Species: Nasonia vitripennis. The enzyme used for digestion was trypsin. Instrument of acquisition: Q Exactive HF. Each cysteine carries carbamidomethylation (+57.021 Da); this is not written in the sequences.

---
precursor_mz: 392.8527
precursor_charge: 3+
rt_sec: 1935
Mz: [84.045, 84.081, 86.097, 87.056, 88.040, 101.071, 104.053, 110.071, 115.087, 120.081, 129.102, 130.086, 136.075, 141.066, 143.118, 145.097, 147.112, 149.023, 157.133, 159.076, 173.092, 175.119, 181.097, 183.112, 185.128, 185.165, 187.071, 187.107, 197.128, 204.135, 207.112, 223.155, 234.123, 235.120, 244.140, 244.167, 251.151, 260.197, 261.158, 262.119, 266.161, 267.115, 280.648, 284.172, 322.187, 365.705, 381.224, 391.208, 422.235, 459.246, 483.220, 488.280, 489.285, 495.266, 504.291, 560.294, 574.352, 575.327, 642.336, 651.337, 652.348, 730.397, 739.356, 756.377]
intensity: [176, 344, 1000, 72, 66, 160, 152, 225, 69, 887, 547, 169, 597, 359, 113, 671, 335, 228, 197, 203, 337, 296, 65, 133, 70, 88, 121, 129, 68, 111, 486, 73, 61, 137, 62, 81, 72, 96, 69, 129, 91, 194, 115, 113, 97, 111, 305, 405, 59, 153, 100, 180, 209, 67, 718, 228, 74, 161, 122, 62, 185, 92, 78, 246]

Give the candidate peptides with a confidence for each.
ADSFNFNPHK
P(correct): 99%

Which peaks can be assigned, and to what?
imm. F at 120.081 | y1-H2O at 129.102 | imm. K-NH3 at 84.081 | y1 at 147.112 | y3 at 381.224 | y6 at 756.377 | imm. H at 110.071 | a2 at 159.076 | y1-NH3 at 130.086 | y5 at 642.336 | b2 at 187.071 | y2 at 284.172 | y2-H2O at 266.161 | y6-NH3 at 739.356 | imm. N at 87.056 | y4 at 495.266 | imm. D at 88.040

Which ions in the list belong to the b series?
b2.

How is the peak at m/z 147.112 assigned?
For m/z 147.112, the assignment is y1: the last residue (K), charge 1+.